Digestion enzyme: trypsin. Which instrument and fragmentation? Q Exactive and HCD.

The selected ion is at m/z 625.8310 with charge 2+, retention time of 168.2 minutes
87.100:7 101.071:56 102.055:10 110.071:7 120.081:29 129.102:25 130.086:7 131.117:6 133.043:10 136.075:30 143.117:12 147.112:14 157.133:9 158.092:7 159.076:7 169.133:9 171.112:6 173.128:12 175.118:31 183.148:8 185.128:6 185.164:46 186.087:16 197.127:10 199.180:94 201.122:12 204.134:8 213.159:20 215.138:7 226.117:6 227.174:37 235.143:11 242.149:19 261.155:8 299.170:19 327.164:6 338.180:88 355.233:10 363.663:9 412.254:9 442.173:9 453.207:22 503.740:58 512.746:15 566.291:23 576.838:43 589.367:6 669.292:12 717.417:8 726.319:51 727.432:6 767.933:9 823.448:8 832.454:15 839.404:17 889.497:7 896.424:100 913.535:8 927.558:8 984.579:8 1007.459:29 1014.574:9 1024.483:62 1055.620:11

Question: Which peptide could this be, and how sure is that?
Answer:
1. LLQGLC[+57.0215]LDYR (almost certain)

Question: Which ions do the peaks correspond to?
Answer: 175.118: y(1); 338.180: y(2); 453.207: y(3); 566.291: y(4); 726.319: y(5); 363.663: y(5)++; 839.404: y(6); 896.424: y(7); 1024.483: y(8); 512.746: y(8)++; 227.174: b(2); 355.233: b(3); 412.254: b(4); 158.092: y(1)-NH3; 1007.459: y(8)-NH3; 503.740: y(8)-H2O++; 199.180: a(2); 143.117: GL-CO internal; 171.112: GL internal; 186.087: QG internal; 242.149: LQ internal; 299.170: LQG internal; 101.071: imm Q; 133.043: imm C(cam); 136.075: imm Y

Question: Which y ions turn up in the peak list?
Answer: y1, y2, y3, y4, y5, y6, y7 and y8.

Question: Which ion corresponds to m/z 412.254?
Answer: Assignment for m/z 412.254: b(4), i.e. the first 4 residues (LLQG), charge 1+.

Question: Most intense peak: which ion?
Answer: For m/z 896.424, the assignment is y(7): the last 7 residues (GLCLDYR), charge 1+.